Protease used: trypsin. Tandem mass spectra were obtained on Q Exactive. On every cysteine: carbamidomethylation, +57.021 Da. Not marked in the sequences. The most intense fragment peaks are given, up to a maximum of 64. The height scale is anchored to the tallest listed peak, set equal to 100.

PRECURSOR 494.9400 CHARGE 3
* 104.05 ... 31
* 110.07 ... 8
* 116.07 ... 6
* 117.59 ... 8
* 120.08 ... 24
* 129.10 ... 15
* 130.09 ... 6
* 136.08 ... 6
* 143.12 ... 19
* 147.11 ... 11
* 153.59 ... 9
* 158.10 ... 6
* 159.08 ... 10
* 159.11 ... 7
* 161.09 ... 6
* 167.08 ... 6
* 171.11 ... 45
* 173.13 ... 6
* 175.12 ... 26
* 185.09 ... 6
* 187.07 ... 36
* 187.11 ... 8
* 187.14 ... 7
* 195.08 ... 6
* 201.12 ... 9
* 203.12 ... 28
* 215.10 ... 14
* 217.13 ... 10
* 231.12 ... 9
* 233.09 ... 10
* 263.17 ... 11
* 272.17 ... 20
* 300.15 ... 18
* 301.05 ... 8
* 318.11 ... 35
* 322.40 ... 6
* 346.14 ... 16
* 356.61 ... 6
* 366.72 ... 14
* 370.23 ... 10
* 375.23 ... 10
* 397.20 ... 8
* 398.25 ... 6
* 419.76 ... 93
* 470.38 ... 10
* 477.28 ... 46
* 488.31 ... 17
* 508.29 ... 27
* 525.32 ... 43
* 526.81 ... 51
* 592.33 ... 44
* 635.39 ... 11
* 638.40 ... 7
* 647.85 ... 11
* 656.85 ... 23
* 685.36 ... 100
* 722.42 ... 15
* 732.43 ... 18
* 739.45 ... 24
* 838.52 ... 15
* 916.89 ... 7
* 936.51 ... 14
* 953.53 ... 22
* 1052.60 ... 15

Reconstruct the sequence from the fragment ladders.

The 3+ precursor ion, m/z 494.9400, has neutral mass 1481.798 Da.

We read the y series from the C-terminus, starting from water plus a proton (19.018):
y1 175.12: +156.10 = R
y2 272.17: +97.05 = P
y4 525.32: +253.15 = possibly P + R
y5 638.40: +113.08 = L/I
y6 739.45: +101.05 = T
y7 838.52: +99.07 = V
y8 953.53: +115.01 = D
y9 1052.60: +99.07 = V
MH+ - last y ion: 430.21 = an unresolved gap

Series: b; read from: N-terminus; start: a proton (1.007):
b2 171.11: +170.10 = possibly A + V, or G + L/I
b3 300.15: +129.04 = E

From b 300.15, y 1052.60 and the neutral mass: 131.06 = M

Combined: [gap 170.10]EMVDVTL[gap 253.15]PR. These steps give only the mass of each gap. Read L as L or I.

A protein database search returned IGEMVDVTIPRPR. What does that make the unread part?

The gap of 170.10 is IG, calculated 170.106.
The gap of 253.15 is PR, calculated 253.154.
Peptide mass: 1481.802 Da (calculated).

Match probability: 99%
Ions assigned:
104.05	Imm-M
143.12	a2
159.08	int GE-CO
171.11	b2
173.13	int VT-CO
175.12	y1
187.07	int GE
187.11	int VD-CO
201.12	int VT
203.12	int MV-CO
215.10	int VD
231.12	int MV
263.17	y4++
272.17	y2
300.15	b3
318.11	int GEM
346.14	int MVD
370.23	y6++
419.76	y7++
477.28	y8++
508.29	y4-NH3
525.32	y4
526.81	y9++
592.33	y10++
638.40	y5
647.85	y11-H2O++
656.85	y11++
685.36	y12++
722.42	y6-NH3
739.45	y6
838.52	y7
936.51	y8-NH3
953.53	y8
1052.60	y9